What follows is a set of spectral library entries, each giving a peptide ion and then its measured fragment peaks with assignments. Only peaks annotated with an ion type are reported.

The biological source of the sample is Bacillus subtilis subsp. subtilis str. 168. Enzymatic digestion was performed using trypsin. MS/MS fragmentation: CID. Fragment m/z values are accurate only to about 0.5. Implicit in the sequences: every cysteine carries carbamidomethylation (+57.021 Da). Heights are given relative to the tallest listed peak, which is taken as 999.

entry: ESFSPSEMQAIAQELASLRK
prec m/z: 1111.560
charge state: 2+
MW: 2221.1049
#mz	INTENSITY	label
503.3	156	y_4
574.4	181	y_5
687.6	221	y_6
688.5	83	y_6 isotope
816.6	195	y_7
817.6	81	y_7 isotope
877.7	115	y_16-H2O^2
886.8	762	y_16^2
930.2	293	y_17^2
944.6	295	y_8
945.7	128	y_8 isotope
1015.7	999	y_9
1016.7	421	y_9 isotope
1047.0	186	y_19^2
1076.5	298	b_10-H2O
1102.7	79	precursor-H2O^2
1128.8	283	y_10
1129.8	157	y_10 isotope
1199.8	348	y_11
1200.9	261	y_11 isotope
1327.9	243	y_12
1328.9	138	y_12 isotope
1458.9	290	y_13
1460.0	176	y_13 isotope
1772.1	133	y_16
1773.1	80	y_16 isotope
Confidence in the match: almost certain, 99%